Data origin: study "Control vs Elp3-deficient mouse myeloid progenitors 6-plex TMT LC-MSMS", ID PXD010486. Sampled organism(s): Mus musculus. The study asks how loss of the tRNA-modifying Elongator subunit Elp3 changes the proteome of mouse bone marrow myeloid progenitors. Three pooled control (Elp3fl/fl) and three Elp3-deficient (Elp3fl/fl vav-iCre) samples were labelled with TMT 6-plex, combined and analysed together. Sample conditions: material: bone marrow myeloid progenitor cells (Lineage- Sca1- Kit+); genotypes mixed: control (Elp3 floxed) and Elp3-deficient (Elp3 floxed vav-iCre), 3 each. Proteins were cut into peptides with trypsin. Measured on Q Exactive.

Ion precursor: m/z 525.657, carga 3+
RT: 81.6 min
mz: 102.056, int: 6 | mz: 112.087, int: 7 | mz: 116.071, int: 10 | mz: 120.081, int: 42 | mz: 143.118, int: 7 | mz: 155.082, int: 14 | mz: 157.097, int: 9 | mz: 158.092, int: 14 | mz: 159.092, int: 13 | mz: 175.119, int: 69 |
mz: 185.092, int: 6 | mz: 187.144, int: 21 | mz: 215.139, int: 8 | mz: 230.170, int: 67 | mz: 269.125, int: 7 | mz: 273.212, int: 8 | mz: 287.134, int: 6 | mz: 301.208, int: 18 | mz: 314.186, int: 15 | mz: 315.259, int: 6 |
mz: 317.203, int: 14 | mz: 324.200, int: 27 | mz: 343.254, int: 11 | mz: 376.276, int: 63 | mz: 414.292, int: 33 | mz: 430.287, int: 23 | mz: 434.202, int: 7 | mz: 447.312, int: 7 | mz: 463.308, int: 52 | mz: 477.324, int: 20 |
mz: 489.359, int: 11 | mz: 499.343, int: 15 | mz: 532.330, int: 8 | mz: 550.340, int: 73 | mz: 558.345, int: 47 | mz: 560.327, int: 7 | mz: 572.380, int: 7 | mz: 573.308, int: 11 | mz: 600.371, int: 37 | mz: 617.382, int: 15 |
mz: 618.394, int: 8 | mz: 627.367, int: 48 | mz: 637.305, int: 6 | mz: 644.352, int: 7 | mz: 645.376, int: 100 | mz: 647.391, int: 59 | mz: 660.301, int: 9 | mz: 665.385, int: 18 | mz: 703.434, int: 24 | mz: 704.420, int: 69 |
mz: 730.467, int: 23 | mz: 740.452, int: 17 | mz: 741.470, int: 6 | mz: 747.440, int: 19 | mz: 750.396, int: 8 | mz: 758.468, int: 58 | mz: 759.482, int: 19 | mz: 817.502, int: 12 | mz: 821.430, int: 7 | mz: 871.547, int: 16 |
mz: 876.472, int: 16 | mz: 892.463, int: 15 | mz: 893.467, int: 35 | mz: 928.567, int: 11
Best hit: (+229.16)-SLQSLLGPSSK(+229.16)
Conf.: 0.99
Monoisotopic mass: 1573.9445 Da | Share of listed intensity explained: 57% | Cleavages seen: 10 of 10 | Protein's organism: Mus musculus | Neutral mass: 1573.949 Da | Residues the ladder does not order: none
Fragment assignments: 645.376 (b4), 550.340 (y3), 704.420 (y5), 230.170 (intact tag), 376.276 (y1), 647.391 (y4), 758.468 (b5), 463.308 (y2), 627.367 (b4-H2O), 558.345 (b3), 324.200 (y4(2+)), 430.287 (b2), 730.467 (a5), 740.452 (b5-H2O), 871.547 (b6), 617.382 (a4), 155.082 (int. GP), 317.203 (b1), 817.502 (y6), 928.567 (b7), 157.097 (int. PS-CO), 532.330 (y3-H2O), 185.092 (int. PS)